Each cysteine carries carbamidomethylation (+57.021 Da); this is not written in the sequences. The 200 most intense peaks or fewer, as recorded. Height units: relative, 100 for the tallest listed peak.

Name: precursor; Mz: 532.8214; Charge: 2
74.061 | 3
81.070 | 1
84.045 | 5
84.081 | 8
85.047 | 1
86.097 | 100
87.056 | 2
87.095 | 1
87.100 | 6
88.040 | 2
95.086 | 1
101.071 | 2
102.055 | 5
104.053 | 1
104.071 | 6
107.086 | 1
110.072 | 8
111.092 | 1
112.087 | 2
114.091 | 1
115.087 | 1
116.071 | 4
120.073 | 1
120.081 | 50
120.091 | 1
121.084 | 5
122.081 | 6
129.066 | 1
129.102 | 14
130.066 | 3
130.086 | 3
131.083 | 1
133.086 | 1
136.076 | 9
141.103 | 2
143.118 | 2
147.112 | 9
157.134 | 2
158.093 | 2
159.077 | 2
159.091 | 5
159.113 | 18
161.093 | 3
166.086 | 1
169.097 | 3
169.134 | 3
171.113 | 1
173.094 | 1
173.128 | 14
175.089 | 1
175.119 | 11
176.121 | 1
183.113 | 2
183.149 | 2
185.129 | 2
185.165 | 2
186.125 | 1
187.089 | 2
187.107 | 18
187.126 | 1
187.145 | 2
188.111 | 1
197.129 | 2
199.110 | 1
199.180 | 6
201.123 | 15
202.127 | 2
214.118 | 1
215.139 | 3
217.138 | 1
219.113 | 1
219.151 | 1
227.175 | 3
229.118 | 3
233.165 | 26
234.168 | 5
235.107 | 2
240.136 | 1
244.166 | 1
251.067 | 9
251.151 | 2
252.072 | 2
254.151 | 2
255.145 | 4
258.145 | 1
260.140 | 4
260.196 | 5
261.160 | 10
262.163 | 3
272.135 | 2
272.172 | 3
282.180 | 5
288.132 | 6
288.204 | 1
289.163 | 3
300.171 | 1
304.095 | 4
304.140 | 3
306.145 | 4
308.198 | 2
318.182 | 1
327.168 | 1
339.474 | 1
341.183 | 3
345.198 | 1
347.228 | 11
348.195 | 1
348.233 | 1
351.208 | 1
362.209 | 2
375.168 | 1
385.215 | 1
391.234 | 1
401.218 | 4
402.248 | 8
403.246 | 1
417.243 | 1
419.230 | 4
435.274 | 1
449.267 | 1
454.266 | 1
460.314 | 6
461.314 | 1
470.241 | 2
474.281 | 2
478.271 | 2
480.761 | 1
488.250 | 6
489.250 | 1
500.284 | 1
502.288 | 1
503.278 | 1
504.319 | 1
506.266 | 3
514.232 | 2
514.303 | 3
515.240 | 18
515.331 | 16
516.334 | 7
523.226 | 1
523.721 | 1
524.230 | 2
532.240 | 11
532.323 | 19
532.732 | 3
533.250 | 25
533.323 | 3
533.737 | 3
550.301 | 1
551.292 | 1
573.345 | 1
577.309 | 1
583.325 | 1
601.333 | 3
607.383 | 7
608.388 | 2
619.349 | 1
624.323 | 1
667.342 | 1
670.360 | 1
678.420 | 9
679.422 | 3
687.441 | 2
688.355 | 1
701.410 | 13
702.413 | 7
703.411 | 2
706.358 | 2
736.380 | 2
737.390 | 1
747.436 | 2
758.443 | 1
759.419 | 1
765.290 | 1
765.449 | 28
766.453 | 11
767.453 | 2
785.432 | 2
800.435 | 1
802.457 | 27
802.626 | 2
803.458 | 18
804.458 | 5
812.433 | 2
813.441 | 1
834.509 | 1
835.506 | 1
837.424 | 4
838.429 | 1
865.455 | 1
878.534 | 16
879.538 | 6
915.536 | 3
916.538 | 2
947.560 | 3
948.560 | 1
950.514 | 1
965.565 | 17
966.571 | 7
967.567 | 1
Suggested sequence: VSLSAFLSLK (confidence 0.99)
PTMs: none; Formula: C50H85N11O14; Calculated monoisotopic mass: 1063.6277 Da; Intensity explained: 50%; Cleavages seen: 9 of 9; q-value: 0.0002; Residues whose order the peaks leave open: none
Assignments:
- 147.112: y1
- 260.196: y2
- 347.228: y3
- 460.314: y4
- 607.383: y5
- 678.420: y6
- 765.449: y7
- 878.534: y8
- 965.565: y9
- 187.107: b2
- 129.102: y1-H2O
- 130.086: y1-NH3
- 747.436: y7-H2O
- 947.560: y9-H2O
- 474.281: y9-H2O++
- 169.097: b2-H2O
- 282.180: b3-H2O
- 159.113: a2
- 159.077: int(SA)
- 173.128: int(SL-CO)
- 183.113: int(SL-H2O)
- 201.123: int(SL)
- 219.113: int(AF)
- 233.165: int(FL-CO)
- 261.160: int(FL)
- 288.132: int(SAF-H2O)
- 306.145: int(SAF)
- 419.230: int(LSAF)
- 84.081: imm. K-NH3
- 86.097: imm. L/I
- 120.081: imm. F
- 87.100: imm. L/I isotope
- 121.084: imm. F isotope
- 188.111: b2 isotope
- 202.127: int(SL) isotope
- 234.168: int(FL-CO) isotope
- 262.163: int(FL) isotope
- 348.233: y3 isotope
- 461.314: y4 isotope
- 608.388: y5 isotope
- 679.422: y6 isotope
- 766.453: y7 isotope
- 767.453: y7 2nd isotope
- 879.538: y8 isotope
- 948.560: y9-H2O isotope
- 966.571: y9 isotope
- 967.567: y9 2nd isotope

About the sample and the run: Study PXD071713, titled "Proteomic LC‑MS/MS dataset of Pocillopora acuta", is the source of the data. Sampled organism(s): Pocillopora acuta. Recorded for this sample: material: whole larvae (pool of 10); time: stage 4 settler. Proteolysis was carried out with trypsin. Fragmentation by HCD; spectra measured on Q Exactive HF.